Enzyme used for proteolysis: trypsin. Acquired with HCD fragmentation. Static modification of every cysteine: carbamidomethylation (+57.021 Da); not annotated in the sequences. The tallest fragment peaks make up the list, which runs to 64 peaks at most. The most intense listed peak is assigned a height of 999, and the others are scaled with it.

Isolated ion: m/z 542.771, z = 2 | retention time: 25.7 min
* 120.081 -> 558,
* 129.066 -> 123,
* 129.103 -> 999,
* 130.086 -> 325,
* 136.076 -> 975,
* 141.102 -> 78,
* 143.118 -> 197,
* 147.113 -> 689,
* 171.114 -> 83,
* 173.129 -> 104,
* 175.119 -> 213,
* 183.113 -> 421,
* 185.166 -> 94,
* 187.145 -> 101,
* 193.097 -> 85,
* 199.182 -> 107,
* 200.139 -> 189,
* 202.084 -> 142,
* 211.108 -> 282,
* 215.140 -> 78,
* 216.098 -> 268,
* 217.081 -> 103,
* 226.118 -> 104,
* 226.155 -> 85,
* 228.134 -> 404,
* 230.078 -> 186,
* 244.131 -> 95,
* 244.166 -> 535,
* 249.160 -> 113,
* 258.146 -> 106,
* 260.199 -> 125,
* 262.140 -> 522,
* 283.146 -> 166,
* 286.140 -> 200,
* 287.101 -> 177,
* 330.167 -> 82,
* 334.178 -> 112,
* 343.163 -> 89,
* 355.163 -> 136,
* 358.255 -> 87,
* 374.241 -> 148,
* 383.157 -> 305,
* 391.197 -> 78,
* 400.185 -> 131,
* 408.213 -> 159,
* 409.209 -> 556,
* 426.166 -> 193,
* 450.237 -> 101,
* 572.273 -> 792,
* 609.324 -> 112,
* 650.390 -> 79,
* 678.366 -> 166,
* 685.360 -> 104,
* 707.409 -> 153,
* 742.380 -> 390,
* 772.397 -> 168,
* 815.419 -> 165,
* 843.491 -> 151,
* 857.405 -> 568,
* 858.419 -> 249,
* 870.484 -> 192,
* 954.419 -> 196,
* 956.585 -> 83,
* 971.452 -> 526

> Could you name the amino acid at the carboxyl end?
K, that is, lysine.

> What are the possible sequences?
LNDGIYFDK (confidence 0.99)

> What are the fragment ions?
129.103	y1-H2O
136.076	imm. Y
572.273	y4
147.113	y1
857.405	y7
120.081	imm. F
409.209	y3
971.452	y8
262.140	y2
228.134	b2
742.380	y6
130.086	y1-NH3
383.157	b4-NH3
211.108	b2-NH3
286.140	internal DGI
143.118	internal GI-CO
954.419	y8-NH3
426.166	internal YFD
200.139	a2
230.078	internal ND
287.101	internal NDG
202.084	internal ND-CO
400.185	b4
334.178	y5-H2O^2+
685.360	y5
244.131	y2-H2O
343.163	b3
171.114	internal GI
391.197	y3-H2O

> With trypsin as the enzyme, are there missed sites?
No.